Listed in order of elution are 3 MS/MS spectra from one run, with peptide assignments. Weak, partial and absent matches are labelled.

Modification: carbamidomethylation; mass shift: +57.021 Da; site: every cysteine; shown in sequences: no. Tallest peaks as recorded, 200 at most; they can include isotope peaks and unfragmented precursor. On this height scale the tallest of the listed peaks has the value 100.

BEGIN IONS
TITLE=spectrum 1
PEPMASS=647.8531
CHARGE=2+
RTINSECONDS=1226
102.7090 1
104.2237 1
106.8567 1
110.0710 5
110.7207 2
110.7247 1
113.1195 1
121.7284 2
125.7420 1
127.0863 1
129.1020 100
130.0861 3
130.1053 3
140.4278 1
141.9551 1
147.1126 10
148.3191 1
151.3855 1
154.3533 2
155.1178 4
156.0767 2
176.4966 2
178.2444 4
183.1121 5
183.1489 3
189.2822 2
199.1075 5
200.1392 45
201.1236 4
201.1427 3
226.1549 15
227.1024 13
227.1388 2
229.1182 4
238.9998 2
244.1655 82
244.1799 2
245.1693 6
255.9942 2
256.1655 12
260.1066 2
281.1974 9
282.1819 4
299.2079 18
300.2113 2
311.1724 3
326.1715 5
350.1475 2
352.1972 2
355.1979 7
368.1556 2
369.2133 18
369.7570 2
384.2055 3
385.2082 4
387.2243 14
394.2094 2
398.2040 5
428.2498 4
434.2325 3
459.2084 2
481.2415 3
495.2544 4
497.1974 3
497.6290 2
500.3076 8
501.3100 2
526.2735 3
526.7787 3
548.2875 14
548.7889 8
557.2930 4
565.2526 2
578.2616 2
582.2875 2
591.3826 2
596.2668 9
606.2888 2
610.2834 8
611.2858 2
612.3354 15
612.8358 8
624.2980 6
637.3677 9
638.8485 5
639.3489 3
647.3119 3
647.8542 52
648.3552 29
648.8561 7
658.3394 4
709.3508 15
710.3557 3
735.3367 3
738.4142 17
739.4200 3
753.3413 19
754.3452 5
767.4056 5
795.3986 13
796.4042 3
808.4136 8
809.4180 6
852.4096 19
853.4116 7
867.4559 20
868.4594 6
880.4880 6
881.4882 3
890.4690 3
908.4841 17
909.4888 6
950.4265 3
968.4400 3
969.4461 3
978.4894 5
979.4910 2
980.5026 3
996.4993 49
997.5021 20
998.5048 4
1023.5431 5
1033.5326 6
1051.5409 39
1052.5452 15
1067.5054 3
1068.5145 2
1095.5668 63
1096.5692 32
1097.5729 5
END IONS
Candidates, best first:
  AKVEETHIE(me)PK, probability 90%
Bonds covered: 10 of 10
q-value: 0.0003
Residues the ladder does not order: none
Fragment matches: 110.0710 immonium H, 129.1020 y1-H2O, 130.0861 y1-NH3, 130.1053 y1-H2O 13C, 147.1126 y1, 183.1121 b2-NH3, 200.1392 b2, 201.1236 int VE-CO, 201.1427 b2 13C, 226.1549 y2-H2O, 227.1388 y2-NH3, 229.1182 int VE, 244.1655 y2, 245.1693 y2 13C, 281.1974 b3-H2O, 282.1819 b3-NH3, 299.2079 b3, 300.2113 b3 13C, 350.1475 int ETH-H2O, 352.1972 int THI, 368.1556 int ETH, 369.2133 y3-H2O, 387.2243 y3, 394.2094 int HIE(me), 398.2040 b7++, 428.2498 b4, 434.2325 y7++, 459.2084 int VEET, 481.2415 int ETHI, 495.2544 int THIE(me), 497.1974 int EETH, 500.3076 y4, 501.3100 y4 13C, 526.2735 b9++, 526.7787 b9++ 13C, 548.2875 y9++, 548.7889 y9++ 13C, 557.2930 b5, 612.3354 y10++, 612.8358 y10++ 13C, 637.3677 y5, 638.8485 precursor-H2O++, 639.3489 precursor-H2O++ 13C, 647.8542 precursor++, 648.3552 precursor++ 13C, 648.8561 precursor++ 13C2, 658.3394 b6, 738.4142 y6, 739.4200 y6 13C, 767.4056 a7, 795.3986 b7, 796.4042 b7 13C, 867.4559 y7, 868.4594 y7 13C, 880.4880 a8, 881.4882 a8 13C, 890.4690 b8-H2O, 908.4841 b8, 909.4888 b8 13C, 978.4894 y8-H2O, 979.4910 y8-H2O 13C, 996.4993 y8, 997.5021 y8 13C, 998.5048 y8 13C2, 1023.5431 a9, 1033.5326 b9-H2O, 1051.5409 b9, 1052.5452 b9 13C, 1095.5668 y9, 1096.5692 y9 13C, 1097.5729 y9 13C2

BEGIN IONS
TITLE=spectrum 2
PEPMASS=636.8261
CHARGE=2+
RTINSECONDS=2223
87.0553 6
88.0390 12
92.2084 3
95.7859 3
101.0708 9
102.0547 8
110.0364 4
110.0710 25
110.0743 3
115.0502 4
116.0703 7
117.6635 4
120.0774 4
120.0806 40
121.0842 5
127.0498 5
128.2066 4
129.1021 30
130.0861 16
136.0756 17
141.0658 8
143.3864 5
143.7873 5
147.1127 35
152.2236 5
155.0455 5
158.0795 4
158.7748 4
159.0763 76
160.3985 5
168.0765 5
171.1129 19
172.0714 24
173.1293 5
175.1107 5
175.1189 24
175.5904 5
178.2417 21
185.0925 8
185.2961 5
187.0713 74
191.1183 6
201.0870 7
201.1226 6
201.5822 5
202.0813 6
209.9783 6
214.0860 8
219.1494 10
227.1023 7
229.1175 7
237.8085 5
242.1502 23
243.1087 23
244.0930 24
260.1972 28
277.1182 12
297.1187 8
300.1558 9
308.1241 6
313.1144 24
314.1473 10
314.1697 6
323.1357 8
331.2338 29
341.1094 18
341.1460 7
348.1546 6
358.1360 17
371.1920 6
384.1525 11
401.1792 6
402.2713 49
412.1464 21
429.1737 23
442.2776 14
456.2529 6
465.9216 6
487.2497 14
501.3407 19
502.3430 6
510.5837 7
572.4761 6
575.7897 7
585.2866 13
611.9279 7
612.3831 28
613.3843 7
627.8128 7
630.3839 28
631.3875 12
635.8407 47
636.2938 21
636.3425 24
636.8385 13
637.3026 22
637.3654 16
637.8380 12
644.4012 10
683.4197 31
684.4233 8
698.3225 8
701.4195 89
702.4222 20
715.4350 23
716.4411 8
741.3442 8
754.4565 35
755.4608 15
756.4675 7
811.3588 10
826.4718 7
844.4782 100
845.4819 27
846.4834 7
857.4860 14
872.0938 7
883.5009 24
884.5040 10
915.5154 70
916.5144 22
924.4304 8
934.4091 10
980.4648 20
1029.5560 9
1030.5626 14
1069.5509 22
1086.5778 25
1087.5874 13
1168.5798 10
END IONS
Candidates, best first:
  DAGNAE(me)AEVAALK, probability 75%
  DAGNAEAE(me)VAALK, probability 10%
Protein match: Phosphoglycerate kinase (pgk, A0A2D3L615)
Fragment matches for the first candidate: 87.0553 immonium N, 88.0390 a1, 102.0547 immonium E, 129.1021 y1-H2O, 130.0861 y1-NH3, 147.1127 y1, 159.0763 a2, 171.1129 int VA, 172.0714 int GN, 187.0713 b2, 201.0870 int AE, 201.1226 int EV-CO, 229.1175 int EV, 242.1502 int VAA, 243.1087 int AGN, 244.0930 b3, 260.1972 y2, 300.1558 int AEV, 314.1473 int AGNA, 331.2338 y3, 341.1094 b4-NH3, 358.1360 b4, 371.1920 int AEVA, 401.1792 a5, 402.2713 y4, 412.1464 b5-NH3, 429.1737 b5, 501.3407 y5, 502.3430 y5 13C, 630.3839 y6, 631.3875 y6 13C, 701.4195 y7, 702.4222 y7 13C, 826.4718 y8-H2O, 844.4782 y8, 845.4819 y8 13C, 846.4834 y8 13C2, 915.5154 y9, 916.5144 y9 13C, 1029.5560 y10, 1069.5509 y11-NH3, 1086.5778 y11, 1087.5874 y11 13C

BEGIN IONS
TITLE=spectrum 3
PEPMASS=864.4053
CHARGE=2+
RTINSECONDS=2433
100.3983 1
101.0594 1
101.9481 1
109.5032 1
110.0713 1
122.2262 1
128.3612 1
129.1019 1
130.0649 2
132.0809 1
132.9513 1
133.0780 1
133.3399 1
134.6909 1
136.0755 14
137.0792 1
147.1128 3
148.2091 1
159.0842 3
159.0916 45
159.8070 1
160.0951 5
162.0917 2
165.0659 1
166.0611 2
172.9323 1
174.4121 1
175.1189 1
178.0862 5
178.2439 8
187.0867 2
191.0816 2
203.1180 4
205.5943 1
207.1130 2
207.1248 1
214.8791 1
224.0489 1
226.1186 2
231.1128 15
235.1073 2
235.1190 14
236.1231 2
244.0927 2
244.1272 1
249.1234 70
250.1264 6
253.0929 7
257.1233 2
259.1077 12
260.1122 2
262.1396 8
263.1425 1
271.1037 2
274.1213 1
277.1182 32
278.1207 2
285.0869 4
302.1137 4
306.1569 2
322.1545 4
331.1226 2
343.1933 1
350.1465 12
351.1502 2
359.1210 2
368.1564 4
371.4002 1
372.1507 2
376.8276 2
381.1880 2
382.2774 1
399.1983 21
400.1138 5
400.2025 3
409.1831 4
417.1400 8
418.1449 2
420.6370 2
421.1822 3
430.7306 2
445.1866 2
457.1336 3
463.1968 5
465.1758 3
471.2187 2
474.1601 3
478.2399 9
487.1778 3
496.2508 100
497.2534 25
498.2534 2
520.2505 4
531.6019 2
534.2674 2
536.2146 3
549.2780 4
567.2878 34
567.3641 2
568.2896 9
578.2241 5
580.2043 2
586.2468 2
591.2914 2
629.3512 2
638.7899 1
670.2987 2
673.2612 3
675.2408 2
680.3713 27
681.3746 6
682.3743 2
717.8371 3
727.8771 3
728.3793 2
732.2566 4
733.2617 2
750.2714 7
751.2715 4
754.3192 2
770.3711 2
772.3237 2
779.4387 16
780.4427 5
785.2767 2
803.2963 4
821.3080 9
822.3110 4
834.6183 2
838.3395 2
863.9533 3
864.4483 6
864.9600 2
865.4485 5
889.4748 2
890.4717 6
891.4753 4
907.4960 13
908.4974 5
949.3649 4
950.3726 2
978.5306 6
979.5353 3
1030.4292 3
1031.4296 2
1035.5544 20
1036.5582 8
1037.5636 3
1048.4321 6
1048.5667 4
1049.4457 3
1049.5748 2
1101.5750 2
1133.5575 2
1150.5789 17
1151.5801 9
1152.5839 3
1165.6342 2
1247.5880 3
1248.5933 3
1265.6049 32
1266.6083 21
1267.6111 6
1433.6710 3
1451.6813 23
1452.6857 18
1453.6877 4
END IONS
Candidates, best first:
  (ac)-AYWDDGAQVLAPHDK, probability 80%
Fragment matches: 110.0713 immonium H, 129.1019 y1-H2O, 136.0755 immonium Y, 137.0792 immonium Y 13C, 147.1128 y1, 159.0916 immonium W, 160.0951 immonium W 13C, 207.1248 int PH-CO, 235.1190 int PH, 236.1231 int PH 13C, 244.0927 int DGA, 244.1272 y2-H2O, 249.1234 a2, 250.1264 a2 13C, 253.0929 int HD, 257.1233 int GAQ, 259.1077 b2-H2O, 260.1122 b2-H2O 13C, 262.1396 y2, 263.1425 y2 13C, 277.1182 b2, 278.1207 b2 13C, 302.1137 int WD, 306.1569 int APH, 322.1545 int YW-CO, 350.1465 int YW, 351.1502 int YW 13C, 359.1210 int DDGA, 372.1507 int DGAQ, 381.1880 y3-H2O, 399.1983 y3, 400.2025 y3 13C, 417.1400 int WDD, 418.1449 int WDD 13C, 421.1822 int APHD, 445.1866 b3-H2O, 463.1968 b3, 465.1758 int YWD, 474.1601 int WDDG, 478.2399 y4-H2O, 496.2508 y4, 497.2534 y4 13C, 498.2534 y4 13C2, 549.2780 y5-H2O, 567.2878 y5, 568.2896 y5 13C, 578.2241 b4, 580.2043 int YWDD, 675.2408 b5-H2O, 680.3713 y6, 681.3746 y6 13C, 682.3743 y6 13C2, 717.8371 y13-NH3++, 732.2566 b6-H2O, 733.2617 b6-H2O 13C, 750.2714 b6, 751.2715 b6 13C, 779.4387 y7, 780.4427 y7 13C, 803.2963 b7-H2O, 821.3080 b7, 822.3110 b7 13C, 890.4717 y8-NH3, 891.4753 y8-NH3 13C, 907.4960 y8, 908.4974 y8 13C, 949.3649 b8, 950.3726 b8 13C, 978.5306 y9, 979.5353 y9 13C, 1030.4292 b9-H2O, 1031.4296 b9-H2O 13C, 1035.5544 y10, 1036.5582 y10 13C, 1037.5636 y10 13C2, 1048.4321 b9, 1133.5575 y11-NH3, 1150.5789 y11, 1151.5801 y11 13C, 1152.5839 y11 13C2, 1247.5880 y12-H2O, 1248.5933 y12-H2O 13C, 1265.6049 y12, 1266.6083 y12 13C, 1267.6111 y12 13C2, 1433.6710 y13-H2O, 1451.6813 y13, 1452.6857 y13 13C, 1453.6877 y13 13C2

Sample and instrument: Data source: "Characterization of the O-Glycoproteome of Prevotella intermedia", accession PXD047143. This sample is of Prevotella intermedia ATCC 25611 = DSM 20706 origin. The sample: strain: ATCC 25611. The sample was digested using trypsin. Measured on Orbitrap Fusion Lumos (HCD).